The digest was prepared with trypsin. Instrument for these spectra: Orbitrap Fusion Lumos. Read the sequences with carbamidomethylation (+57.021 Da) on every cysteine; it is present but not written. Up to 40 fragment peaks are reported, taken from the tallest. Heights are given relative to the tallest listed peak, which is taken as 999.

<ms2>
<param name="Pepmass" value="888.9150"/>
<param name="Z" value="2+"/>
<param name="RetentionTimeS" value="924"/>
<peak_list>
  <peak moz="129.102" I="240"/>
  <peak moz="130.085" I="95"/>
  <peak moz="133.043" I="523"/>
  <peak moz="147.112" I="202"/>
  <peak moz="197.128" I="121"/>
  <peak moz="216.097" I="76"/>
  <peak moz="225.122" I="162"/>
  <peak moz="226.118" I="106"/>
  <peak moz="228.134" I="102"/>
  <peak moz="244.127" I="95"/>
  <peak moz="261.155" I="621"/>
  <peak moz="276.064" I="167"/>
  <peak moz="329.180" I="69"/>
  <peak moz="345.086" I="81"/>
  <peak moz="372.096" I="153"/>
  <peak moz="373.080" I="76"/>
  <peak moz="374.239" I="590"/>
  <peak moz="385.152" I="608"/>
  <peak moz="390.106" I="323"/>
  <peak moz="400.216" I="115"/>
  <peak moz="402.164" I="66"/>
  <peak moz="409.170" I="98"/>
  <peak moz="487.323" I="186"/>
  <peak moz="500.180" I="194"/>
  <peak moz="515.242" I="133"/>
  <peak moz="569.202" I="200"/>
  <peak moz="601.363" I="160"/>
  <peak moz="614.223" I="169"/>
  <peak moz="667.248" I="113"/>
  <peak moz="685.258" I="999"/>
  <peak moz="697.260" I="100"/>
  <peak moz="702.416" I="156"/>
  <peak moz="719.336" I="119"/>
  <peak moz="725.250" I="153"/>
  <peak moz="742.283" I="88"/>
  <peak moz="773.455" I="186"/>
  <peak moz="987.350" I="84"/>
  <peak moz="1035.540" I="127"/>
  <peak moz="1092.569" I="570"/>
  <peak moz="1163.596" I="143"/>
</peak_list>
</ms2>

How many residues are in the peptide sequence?
16 residues long.

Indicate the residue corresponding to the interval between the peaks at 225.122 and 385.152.
Gap 160.030: cysteine (C) with carbamidomethylation, residue mass 160.031.

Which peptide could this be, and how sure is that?
[Gln->pyro-Glu]-QLCDNAGFDATNILNK
ID confidence: 99%

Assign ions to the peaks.
y1-H2O 129.10
y1-NH3 130.09
C(cam) immonium 133.04
y1 147.11
a2 197.13
internal TN 216.10
b2 225.12
internal NI 228.13
y2-NH3 244.13
y2 261.16
internal CD 276.06
internal TNI 329.18
y3 374.24
b3 385.15
internal CDN 390.11
internal ATNI 400.22
internal DATN 402.16
y4 487.32
b4 500.18
y5 601.36
b5 614.22
b6-H2O 667.25
b6 685.26
y6 702.42
b7-NH3 725.25
b7 742.28
y7 773.46
b9-NH3 987.35
y9 1035.54
y10 1092.57
y11 1163.60

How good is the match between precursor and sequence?
+0.3 ppm, based on a calculated m/z of 888.9147.

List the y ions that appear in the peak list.
y1, y2, y3, y4, y5, y6, y7, y9, y10 and y11.

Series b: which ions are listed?
b2, b3, b4, b5, b6 and b7.

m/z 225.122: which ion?
The signal at m/z 225.122 is annotated b2: the first 2 residues (QL), charge 1+.